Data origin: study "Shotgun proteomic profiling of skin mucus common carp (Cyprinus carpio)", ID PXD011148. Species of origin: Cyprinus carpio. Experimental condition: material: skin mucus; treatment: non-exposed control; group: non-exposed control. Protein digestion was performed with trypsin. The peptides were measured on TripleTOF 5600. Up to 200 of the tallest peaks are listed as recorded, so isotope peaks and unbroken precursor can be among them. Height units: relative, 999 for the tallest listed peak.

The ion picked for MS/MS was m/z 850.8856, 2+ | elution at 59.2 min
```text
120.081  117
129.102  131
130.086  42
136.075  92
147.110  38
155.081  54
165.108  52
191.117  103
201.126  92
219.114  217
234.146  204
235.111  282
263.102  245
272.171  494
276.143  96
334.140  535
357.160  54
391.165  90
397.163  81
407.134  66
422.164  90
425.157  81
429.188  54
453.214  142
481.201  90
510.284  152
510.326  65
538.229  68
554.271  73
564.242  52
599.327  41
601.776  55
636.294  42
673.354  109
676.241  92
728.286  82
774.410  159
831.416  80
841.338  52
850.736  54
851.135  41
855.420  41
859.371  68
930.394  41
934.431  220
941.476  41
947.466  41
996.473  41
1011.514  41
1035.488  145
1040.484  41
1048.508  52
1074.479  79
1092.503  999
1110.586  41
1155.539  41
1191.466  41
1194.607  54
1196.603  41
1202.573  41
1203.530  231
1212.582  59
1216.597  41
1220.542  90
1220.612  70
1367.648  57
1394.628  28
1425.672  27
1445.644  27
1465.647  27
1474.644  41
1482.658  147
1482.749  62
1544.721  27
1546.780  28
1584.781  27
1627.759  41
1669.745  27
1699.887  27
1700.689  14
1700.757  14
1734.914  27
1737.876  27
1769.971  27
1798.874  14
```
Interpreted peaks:
147.110	y1
234.146	y2
510.284	y4
673.354	y5
774.410	y6
934.431	y7
1035.488	y8
1092.503	y9
1220.542	y10
1367.648	y11
1482.658	y12
219.114	b2
334.140	b3
481.201	b4
1191.466	b10
129.102	y1-H2O
130.086	y1-NH3
1074.479	y9-H2O
1202.573	y10-H2O
1203.530	y10-NH3
601.776	y10-H2O 2+
1465.647	y12-NH3
191.117	a2
453.214	a4
1700.757	precursor
263.102	int FD
538.229	int FDFQ
120.081	immonium F
136.075	immonium Y
Likeliest peptide: AFDFQGTC[Carbamidomethyl]TYYLSK (99%)
Modifications: carbamidomethylation on C8
Chemical formula: C78H109N17O24S
Mass error: +0.8 ppm
Intensity explained: 57%
Bond coverage: 11 of 13
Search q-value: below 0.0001
Order not shown by the fragments: A1-F2, Y11-L12